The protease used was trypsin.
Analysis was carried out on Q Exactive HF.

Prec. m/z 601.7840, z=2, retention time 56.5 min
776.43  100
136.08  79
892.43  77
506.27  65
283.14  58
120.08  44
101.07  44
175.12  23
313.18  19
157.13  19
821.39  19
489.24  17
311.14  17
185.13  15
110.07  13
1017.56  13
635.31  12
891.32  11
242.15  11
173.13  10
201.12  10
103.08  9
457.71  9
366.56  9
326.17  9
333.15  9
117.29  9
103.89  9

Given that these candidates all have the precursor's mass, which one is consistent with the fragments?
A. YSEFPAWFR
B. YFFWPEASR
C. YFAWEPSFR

Choose C, YFAWEPSFR.

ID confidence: near certain, 99%
Explained peaks: immonium F = 120.08, immonium Y = 136.08, y1 = 175.12, a2 = 283.14, b2 = 311.14, y4-NH3 = 489.24, y4 = 506.27, y5 = 635.31, y6 = 821.39, y7 = 892.43